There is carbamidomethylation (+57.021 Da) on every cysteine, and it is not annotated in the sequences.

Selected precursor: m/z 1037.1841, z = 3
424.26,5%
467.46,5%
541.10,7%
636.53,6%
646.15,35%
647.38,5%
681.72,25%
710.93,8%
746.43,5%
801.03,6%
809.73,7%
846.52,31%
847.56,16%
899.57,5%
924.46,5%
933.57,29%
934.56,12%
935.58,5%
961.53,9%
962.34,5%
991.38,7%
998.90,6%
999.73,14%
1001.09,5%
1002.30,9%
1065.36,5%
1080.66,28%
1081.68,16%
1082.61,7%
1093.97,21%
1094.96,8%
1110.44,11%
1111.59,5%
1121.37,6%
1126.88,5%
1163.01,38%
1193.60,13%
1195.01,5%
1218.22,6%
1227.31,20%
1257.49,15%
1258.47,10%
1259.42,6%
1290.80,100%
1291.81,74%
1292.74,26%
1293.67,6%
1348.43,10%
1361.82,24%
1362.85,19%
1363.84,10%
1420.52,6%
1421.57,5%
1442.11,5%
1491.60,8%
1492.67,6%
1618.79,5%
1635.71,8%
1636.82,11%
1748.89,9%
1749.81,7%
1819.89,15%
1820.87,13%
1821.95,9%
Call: DLWNEEHGEFYASGIAPIFSPLKARVY - firm, 99%
Mods: none
Molecular formula: C146H209N35O41
Monoisotopic mass: 3108.5345 Da
Precursor error: -1.3 ppm
Backbone bonds with an ion: 17 of 26
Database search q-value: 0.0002
Protein: Fatty acid synthase subunit alpha (fas2, Q10289)
Taxon: Schizosaccharomyces pombe
Precursor neutral mass: 3108.530 Da
Annotation:
424.26,5% = ?
467.46,5% = y8^2
541.10,7% = ?
636.53,6% = y5
646.15,35% = y11^2
647.38,5% = ?
681.72,25% = y12^2
710.93,8% = b11^2
746.43,5% = b12^2
801.03,6% = y15-H2O^2
809.73,7% = ?
846.52,31% = y7
847.56,16% = y7+i
899.57,5% = ?
924.46,5% = b7
933.57,29% = y8
934.56,12% = y8+i
935.58,5% = ?
961.53,9% = y25^3
962.34,5% = ?
991.38,7% = ?
998.90,6% = y26^3
999.73,14% = ?
1001.09,5% = ?
1002.30,9% = ?
1065.36,5% = y19^2
1080.66,28% = y9
1081.68,16% = y9+i
1082.61,7% = ?
1093.97,21% = y20^2
1094.96,8% = ?
1110.44,11% = b9
1111.59,5% = b9+i
1121.37,6% = ?
1126.88,5% = ?
1163.01,38% = ?
1193.60,13% = y10
1195.01,5% = ?
1218.22,6% = ?
1227.31,20% = ?
1257.49,15% = b10
1258.47,10% = b10+i
1259.42,6% = ?
1290.80,100% = y11
1291.81,74% = y11+i
1292.74,26% = ?
1293.67,6% = ?
1348.43,10% = y24^2
1361.82,24% = y12
1362.85,19% = y12+i
1363.84,10% = ?
1420.52,6% = b11
1421.57,5% = b11+i
1442.11,5% = ?
1491.60,8% = b12
1492.67,6% = b12+i
1618.79,5% = ?
1635.71,8% = b14
1636.82,11% = ?
1748.89,9% = b15
1749.81,7% = b15+i
1819.89,15% = b16
1820.87,13% = b16+i
1821.95,9% = ?

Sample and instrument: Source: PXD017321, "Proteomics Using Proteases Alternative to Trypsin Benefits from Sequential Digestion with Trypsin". The specimen is from Schizosaccharomyces pombe OY26. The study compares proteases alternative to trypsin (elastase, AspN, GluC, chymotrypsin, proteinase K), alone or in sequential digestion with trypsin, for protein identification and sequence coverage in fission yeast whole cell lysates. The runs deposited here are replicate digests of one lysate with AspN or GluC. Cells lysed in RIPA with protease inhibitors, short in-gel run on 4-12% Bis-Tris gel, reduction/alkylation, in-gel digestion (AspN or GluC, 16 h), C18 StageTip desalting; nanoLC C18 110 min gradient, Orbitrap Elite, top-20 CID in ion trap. Protease: Asp-N. The instrument was LTQ Orbitrap Elite, and the fragmentation method was CID. Fragment masses are of low resolution, good to about 0.5 m/z.